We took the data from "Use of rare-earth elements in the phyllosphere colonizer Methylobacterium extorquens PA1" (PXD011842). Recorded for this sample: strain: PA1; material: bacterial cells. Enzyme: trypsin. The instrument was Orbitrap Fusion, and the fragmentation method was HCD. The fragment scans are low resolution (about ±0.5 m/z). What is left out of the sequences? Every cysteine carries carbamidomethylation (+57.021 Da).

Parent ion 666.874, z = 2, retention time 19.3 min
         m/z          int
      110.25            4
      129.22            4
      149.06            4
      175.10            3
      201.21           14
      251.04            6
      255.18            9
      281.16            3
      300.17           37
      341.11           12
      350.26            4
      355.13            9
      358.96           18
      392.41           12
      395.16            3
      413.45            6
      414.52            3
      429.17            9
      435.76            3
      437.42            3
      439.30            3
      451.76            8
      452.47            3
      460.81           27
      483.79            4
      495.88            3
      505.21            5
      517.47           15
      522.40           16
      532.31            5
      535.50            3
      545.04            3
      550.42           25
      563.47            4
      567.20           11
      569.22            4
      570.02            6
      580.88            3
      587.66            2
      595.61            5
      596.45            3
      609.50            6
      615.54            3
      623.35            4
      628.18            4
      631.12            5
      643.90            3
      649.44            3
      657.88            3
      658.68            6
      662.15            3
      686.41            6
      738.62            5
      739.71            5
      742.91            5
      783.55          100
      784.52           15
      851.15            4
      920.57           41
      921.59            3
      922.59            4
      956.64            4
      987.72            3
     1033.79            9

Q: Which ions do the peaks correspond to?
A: 175.10: y1, 615.54: y5, 686.41: y6, 783.55: y7, 392.41: y7++, 920.57: y8, 1033.79: y9, 517.47: y9++, 567.20: y10++, 201.21: b2, 300.17: b3, 550.42: b5, 532.31: b5-H2O, 522.40: a5, 460.81: y8++ or b9++, 110.25: Imm-H, 784.52: y7 iso1, 921.59: y8 iso1

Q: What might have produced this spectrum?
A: SLVIHPATTTHR - high, 99%

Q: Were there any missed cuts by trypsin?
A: No site was missed.